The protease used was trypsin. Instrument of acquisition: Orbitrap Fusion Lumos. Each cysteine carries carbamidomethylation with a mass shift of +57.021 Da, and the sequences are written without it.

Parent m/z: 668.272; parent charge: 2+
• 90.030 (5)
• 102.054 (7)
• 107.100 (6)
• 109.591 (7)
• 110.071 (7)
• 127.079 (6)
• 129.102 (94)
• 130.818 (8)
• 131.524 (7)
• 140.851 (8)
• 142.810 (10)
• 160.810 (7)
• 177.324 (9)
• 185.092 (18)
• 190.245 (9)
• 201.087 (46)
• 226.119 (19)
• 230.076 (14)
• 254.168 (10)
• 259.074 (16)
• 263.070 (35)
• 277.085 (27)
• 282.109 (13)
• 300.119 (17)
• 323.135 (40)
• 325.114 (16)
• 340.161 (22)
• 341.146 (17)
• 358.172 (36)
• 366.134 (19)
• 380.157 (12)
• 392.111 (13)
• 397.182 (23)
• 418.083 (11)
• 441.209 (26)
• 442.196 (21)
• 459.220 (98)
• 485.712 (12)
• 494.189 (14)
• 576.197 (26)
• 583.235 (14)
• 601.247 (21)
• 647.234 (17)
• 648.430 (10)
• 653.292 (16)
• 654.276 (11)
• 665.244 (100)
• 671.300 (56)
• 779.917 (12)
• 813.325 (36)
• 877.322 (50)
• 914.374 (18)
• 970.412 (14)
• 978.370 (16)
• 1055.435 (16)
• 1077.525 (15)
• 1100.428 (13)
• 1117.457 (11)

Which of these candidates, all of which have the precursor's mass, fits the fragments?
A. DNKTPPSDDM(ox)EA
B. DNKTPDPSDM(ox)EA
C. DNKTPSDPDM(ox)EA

Option B, DNKTPDPSDM(ox)EA. Count the b and y ions that match: 9 for A, 11 for B and 9 for C.

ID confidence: secure
Fragment assignments: E immonium 102.054, int. PS 185.092, y2-18 201.087, b2 230.076, int. M(ox)E-18 259.074, int. DM(ox) 263.070, int. M(ox)E 277.085, int. DPS-18 282.109, int. DPS 300.119, b3-18 340.161, b3-17 341.146, b3 358.172, y3 366.134, int. DM(ox)E 392.111, b4-18 441.209, b4-17 442.196, b4 459.220, b9^2 485.712, int. PSDM(ox)E 576.197, y6-64 601.247, y6-18 647.234, b6-18 653.292, b6-17 654.276, y6 665.244, b6 671.300, y8-64 813.325, y8 877.322, y9-64 914.374, b9 970.412, y9 978.370, b10-17 1100.428, b10 1117.457